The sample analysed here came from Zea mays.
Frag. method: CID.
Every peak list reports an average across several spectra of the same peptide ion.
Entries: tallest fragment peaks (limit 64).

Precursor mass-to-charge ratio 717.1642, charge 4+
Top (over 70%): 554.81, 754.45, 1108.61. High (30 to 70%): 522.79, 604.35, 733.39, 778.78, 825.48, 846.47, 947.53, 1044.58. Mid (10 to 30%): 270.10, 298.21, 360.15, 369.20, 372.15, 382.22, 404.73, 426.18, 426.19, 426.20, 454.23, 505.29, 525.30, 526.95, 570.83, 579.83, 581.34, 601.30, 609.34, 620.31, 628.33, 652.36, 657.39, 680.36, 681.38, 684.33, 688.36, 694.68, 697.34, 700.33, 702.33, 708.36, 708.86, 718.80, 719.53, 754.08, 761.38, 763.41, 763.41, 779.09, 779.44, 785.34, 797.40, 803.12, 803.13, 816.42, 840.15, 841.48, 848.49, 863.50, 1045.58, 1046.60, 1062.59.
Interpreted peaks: {"y_4": 525.30, "y_6": 763.41, "y_6++": 382.22, "y_8": 947.53, "y_9": 1044.58, "y_9++": 522.79, "y_14++": 779.44, "y_16++": 863.50, "y_22+++": 778.78, "y_24+++": 840.15, "b_11++": 570.83, "y_7-H2O": 816.42, "y_9 13C": 1045.58}
Possible sequences:
#1 LAYLAASLSLHPASLSLLPLATHQLHK (0.90)
Mods: none; Share of listed intensity explained: 22%; Bond coverage: 8 of 26; Residues whose order the peaks leave open: L1-Y3, L4-A5, A6-H11, P12-A13, S14-L18, L20-A21, T22-H23, Q24-K27